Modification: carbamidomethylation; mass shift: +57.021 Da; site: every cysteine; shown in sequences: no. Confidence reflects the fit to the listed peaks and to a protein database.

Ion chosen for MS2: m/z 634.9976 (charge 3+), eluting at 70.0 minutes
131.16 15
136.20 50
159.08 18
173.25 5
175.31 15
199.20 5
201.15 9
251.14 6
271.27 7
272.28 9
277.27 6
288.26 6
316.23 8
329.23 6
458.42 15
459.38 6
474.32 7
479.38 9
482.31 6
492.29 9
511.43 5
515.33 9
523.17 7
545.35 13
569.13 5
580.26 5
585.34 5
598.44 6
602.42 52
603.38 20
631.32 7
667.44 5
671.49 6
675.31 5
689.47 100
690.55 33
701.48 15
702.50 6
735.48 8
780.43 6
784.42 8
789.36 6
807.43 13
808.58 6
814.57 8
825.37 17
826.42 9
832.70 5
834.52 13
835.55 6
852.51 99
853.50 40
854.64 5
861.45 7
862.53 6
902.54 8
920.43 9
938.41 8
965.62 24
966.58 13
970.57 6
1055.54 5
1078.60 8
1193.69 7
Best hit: SASTYSLDILYSGSGILR (prob. 99%)
PTMs: none
Explained intensity: 75%
Bond coverage: 12 of 17
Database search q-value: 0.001
Protein's organism: Homo sapiens
Interpreted peaks: 131.16 (a2), 136.20 (immonium Y), 159.08 (b2), 175.31 (y1), 201.15 (y3^2+), 271.27 (y2-NH3), 288.26 (y2), 329.23 (b4-H2O), 458.42 (y4), 459.38 (y4 iso1), 474.32 (y9-H2O^2+), 482.31 (a5), 492.29 (b5-H2O), 545.35 (y5), 585.34 (y6-NH3), 602.42 (y6), 603.38 (y6 iso1), 689.47 (y7), 690.55 (y7 iso1), 807.43 (b8-H2O), 825.37 (b8), 826.42 (b8 iso1), 834.52 (y8-H2O), 852.51 (y8), 853.50 (y8 iso1), 920.43 (b9-H2O), 938.41 (b9), 965.62 (y9), 966.58 (y9 iso1), 1078.60 (y10), 1193.69 (y11)

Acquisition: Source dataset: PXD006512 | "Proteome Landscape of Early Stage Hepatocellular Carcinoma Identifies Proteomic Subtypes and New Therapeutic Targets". Biological source: Homo sapiens. The peptides come from proteins digested with trypsin. For these measurements the instrument was Orbitrap Fusion and fragmentation was done by HCD. Low-resolution MS/MS; allow 0.5 m/z on fragment masses.